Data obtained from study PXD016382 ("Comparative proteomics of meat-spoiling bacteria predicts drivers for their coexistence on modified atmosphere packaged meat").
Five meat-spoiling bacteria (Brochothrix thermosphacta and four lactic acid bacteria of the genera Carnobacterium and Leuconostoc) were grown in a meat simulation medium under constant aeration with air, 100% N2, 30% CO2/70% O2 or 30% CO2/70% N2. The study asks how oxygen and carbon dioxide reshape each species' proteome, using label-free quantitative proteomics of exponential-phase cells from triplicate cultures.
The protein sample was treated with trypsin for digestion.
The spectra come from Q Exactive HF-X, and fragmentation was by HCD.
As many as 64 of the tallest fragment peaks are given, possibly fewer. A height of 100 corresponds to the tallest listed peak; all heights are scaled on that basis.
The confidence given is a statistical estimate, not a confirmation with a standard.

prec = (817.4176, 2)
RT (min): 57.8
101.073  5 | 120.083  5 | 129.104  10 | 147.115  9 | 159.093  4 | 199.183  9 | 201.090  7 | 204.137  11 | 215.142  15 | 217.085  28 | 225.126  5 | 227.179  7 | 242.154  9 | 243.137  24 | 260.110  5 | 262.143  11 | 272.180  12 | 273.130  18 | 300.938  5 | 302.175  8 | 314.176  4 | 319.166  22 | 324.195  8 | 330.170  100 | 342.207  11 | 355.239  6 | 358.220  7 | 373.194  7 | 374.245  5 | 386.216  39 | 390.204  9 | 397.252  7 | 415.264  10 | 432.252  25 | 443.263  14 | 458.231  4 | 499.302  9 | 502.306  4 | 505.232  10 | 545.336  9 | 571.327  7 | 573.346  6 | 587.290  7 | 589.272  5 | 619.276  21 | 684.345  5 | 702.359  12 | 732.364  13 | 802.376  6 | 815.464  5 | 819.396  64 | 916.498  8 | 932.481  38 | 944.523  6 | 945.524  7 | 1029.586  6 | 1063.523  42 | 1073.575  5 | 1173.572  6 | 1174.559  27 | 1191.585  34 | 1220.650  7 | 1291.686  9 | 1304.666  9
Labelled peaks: y1 +K (147.115), y2 +D (262.143), y3 +Q (390.204), y4 +D (505.232), y5 +N (619.276), y6 +L (732.364), y7 +S (819.396), y8 +I (932.481), y9 +M (1063.523), y10 +Q (1191.585), y11 +I (1304.666), b2 +TD (217.085), b3 +L (330.170), b6 +IQM (702.359), y1-H2O (129.104), y7-NH3 (802.376), y8-NH3++ (458.231), y10-H2O (1173.572), y10-NH3 (1174.559), y10-H2O++ (587.290), b6-H2O (684.345), a3 (302.175), internal LI-CO (199.183), internal LI (227.179), internal IQ (242.154), internal QM (260.110), internal DLI (342.207), internal LIQ (355.239), internal IQM (373.194), imm(Q) (101.073)
Candidate: TDLIQMISLNDQDK
Estimated confidence: 99%
Formula: C68H116N18O26S; Monoisotopic mass: 1632.8029 Da; Mass error: +10.9 ppm; Share of listed intensity explained: 61%; Cleavages seen: 12 of 13; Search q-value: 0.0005; Precursor neutral mass: 1632.821 Da